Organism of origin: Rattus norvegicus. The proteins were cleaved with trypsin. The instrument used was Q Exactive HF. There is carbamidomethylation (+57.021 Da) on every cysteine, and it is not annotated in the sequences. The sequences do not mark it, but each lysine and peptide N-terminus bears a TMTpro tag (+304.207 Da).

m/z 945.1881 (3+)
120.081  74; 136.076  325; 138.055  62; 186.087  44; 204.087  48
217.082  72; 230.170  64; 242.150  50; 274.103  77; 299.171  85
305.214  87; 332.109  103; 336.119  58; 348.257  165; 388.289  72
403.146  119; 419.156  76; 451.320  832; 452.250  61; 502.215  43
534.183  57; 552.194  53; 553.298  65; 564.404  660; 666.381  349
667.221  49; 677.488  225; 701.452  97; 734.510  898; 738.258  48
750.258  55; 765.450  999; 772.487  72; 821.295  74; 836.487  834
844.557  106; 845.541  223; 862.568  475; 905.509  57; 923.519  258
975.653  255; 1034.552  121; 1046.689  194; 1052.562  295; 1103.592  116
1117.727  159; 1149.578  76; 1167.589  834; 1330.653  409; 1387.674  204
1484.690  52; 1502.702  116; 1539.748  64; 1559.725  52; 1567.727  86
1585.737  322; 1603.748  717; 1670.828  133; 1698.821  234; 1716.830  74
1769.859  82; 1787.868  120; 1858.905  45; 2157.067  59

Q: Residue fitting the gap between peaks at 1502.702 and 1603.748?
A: With a residue mass of 101.048, threonine (T) matches the gap of 101.046.

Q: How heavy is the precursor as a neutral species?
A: Taking the proton mass 1.00728 off the m/z and then multiplying by 3 gives 2832.542 Da.

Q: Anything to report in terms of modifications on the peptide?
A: Yes. What should be reported: oxidation on M1.

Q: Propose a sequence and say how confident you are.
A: M(ox)TLVASEDYGDTLAAIQGLLK - 99%

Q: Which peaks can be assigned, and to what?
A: Y immonium (136.076), internal QG (186.087), internal SE (217.082), internal IQ (242.150), internal GDT (274.103), internal IQG (299.171), tag ion (305.214), internal SED (332.109), internal DYG (336.119), internal ASED (403.146), y1 (451.320), b1 (452.250), b2 (553.298), y2 (564.404), b3 (666.381), y3 (677.488), b4-CH4SO (701.452), y4 (734.510), b4 (765.450), b5-CH4SO (772.487), b5 (836.487), y5-NH3 (845.541), y5 (862.568), b6-H2O (905.509), b6 (923.519), y6 (975.653), b7-H2O (1034.552), y7 (1046.689), b7 (1052.562), b8-CH4SO (1103.592), y8 (1117.727), b8-H2O (1149.578), b8 (1167.589), b9 (1330.653), b10 (1387.674), b11-H2O (1484.690), b11 (1502.702), b12-CH4SO (1539.748), b12-H2O (1585.737), b12 (1603.748), b13-H2O (1698.821), b13 (1716.830), b14-H2O (1769.859), b14 (1787.868), b15 (1858.905), b18 (2157.067)

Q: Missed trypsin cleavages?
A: No.

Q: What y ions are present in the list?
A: y1, y2, y3, y4, y5, y6, y7 and y8.

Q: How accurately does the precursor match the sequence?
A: The calculated m/z equals 945.1886; accordingly, the error equals -0.5 ppm.

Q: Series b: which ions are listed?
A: b1, b2, b3, b4, b5, b6, b7, b8, b9, b10, b11, b12, b13, b14, b15 and b18.